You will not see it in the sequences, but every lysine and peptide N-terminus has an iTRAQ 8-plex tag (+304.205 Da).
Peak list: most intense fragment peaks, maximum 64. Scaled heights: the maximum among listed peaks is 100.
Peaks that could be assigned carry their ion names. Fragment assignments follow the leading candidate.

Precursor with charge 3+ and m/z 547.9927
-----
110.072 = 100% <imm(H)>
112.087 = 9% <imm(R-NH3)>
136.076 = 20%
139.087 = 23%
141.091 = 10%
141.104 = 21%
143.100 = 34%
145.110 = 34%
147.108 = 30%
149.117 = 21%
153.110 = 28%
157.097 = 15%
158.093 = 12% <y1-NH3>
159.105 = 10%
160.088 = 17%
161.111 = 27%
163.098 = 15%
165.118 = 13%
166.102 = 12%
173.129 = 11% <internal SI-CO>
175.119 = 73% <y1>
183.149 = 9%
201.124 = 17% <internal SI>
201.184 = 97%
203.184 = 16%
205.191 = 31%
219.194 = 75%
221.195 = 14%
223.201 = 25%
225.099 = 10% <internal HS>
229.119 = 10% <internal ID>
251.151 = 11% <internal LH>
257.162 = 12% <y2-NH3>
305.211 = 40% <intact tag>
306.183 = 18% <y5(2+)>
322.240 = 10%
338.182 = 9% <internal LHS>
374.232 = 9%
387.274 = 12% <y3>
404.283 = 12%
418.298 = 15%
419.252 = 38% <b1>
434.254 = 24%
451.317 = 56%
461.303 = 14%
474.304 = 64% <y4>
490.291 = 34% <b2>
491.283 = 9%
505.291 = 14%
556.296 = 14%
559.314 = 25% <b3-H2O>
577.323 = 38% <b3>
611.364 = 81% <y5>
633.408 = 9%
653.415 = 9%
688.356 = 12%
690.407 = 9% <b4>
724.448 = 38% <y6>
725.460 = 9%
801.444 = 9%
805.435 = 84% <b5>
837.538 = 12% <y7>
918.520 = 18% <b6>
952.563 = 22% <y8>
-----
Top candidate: NASIDILHSIVR
Confidence in the match: 0.99
PTMs: only the fixed ones
Elemental formula: C65[13C]7H124N21[15N]O21
Calculated monoisotopic mass: 1640.9517 Da
Precursor error: +2.8 ppm
Cleavages seen: 10 of 11
Precursor neutral mass: 1640.956 Da
Stretches of unproven order: I10-V11

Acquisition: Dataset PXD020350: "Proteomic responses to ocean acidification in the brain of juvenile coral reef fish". Organism: Acanthochromis polyacanthus. Recorded for this sample: material: whole brain; time: juvenile, 5 weeks old; extract: protein, tryptic peptides, SCX fractionated; mixed channels: control and elevated CO2 (short-term, long-term, inter-generational) for sensitive and tolerant parental phenotypes. Protein cleavage by trypsin. Mass spectrometer used: Q Exactive HF.